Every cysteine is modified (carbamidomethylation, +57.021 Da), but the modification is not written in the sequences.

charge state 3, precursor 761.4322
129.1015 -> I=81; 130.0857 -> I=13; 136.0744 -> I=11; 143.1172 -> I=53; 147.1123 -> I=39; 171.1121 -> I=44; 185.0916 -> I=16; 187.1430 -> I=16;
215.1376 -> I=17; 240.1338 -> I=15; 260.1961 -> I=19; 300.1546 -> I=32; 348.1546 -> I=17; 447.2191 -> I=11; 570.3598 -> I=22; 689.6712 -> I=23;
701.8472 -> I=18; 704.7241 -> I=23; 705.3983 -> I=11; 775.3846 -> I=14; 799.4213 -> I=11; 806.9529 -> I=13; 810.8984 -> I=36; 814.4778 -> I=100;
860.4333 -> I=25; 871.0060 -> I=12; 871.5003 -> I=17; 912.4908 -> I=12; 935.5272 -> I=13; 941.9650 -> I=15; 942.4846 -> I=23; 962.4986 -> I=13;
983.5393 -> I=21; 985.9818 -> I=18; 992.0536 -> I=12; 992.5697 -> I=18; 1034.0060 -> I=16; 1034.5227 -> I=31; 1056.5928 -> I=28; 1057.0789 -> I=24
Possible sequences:
  AVELEKELATGAQKPFPNVIK | 0.99
Modifications: none
Theoretical neutral mass: 2281.2682 Da
Mass error: +2.9 ppm
Explained intensity: 61%
Cleavages seen: 13 of 20
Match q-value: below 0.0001
Protein's organism: Caenorhabditis elegans
Observed mass: 2281.275 Da
Order not fixed by the main ion series: A1-V2, T10-K14, P15-F16, P17-N18
Ions assigned: y(1) 147.1123 | y(2) 260.1961 | y(5) 570.3598 | y(7) 814.4778 | y(15)(2+) 806.9529 | y(16)(2+) 871.0060 | y(17)(2+) 935.5272 | y(18)(2+) 992.0536 | y(19)(2+) 1056.5928 | y(19)(3+) 704.7241 | b(2) 171.1121 | b(3) 300.1546 | b(7) 799.4213 | b(8) 912.4908 | b(9) 983.5393 | b(18)(2+) 962.4986 | y(1)-H2O 129.1015 | y(1)-NH3 130.0857 | a(2) 143.1172 | y(16)(2+) iso1 871.5003

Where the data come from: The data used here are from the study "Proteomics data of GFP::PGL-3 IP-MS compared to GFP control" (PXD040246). Sample organism: Caenorhabditis elegans. Experimental condition: material: embryos; treatment: heat stress (26 °C); extract: GFP-Trap immunoprecipitation. Proteins were proteolysed with trypsin. Acquired on Orbitrap Exploris 480 with HCD.